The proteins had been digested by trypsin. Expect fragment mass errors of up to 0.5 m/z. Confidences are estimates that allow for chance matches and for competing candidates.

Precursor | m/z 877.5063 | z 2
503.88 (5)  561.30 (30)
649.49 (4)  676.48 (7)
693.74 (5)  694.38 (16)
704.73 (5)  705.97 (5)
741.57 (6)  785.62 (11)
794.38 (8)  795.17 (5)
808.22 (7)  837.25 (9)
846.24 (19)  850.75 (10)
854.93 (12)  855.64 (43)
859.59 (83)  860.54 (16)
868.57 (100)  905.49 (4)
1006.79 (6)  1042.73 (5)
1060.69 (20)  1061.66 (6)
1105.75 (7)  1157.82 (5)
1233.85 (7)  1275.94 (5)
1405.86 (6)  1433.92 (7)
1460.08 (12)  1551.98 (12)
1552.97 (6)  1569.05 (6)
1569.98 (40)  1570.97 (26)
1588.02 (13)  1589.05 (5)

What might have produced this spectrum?
R(+10.01)QAITNPNTVQSIK(+8.01)R(+10.01)
Probability correct: 99%

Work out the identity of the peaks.
868.57,p-H2O 2+
1569.98,b14
1060.69,y9
694.38,b6
1588.02,y14
1460.08,y13
1551.98,b14-H2O
785.62,b14 2+ or y14-H2O 2+
1105.75,b10
1433.92,b13
676.48,b6-H2O
1233.85,b11
1061.66,y9 isotope
1006.79,b9
1405.86,a13
503.88,b9 2+
1589.05,y14 isotope
1275.94,y11
1042.73,y9-H2O
1157.82,y10-NH3
905.49,b8
649.49,y5